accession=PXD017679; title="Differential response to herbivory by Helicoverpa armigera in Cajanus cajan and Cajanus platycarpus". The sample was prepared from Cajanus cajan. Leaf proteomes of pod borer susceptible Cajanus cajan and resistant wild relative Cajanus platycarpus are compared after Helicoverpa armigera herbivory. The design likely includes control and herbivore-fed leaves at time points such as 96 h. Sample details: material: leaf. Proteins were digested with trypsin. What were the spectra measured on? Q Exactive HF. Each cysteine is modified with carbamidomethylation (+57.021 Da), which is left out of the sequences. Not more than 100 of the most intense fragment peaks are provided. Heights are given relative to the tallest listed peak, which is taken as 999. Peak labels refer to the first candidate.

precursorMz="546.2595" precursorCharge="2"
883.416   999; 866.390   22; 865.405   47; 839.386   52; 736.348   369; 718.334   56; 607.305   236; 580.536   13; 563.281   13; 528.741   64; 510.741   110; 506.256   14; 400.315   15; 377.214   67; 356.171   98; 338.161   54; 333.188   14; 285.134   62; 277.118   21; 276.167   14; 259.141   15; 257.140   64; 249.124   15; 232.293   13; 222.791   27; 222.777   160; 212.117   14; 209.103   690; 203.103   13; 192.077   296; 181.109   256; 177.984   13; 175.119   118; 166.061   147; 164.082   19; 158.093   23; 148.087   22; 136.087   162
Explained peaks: {"158.093": "y1-NH3", "175.119": "y1", "181.109": "a2", "203.103": "internal-TT", "209.103": "b2", "249.124": "internal-FE-CO", "257.140": "internal-HF-CO", "259.141": "y2-NH3", "276.167": "y2", "277.118": "internal-FE", "285.134": "internal-HF", "338.161": "b3-H2O", "356.171": "b3", "377.214": "y3", "506.256": "y4", "510.741": "y8²⁺", "607.305": "y5", "718.334": "y6-H2O", "736.348": "y6", "865.405": "y7-H2O", "866.390": "y7-NH3", "883.416": "y7"}
What it could be: {"AHFETETTR": "99%"}
Chemical formula: C46H70N14O17 | Share of listed intensity explained: 76% | Neutral mass: 1090.504 Da | Residues the ladder does not order: none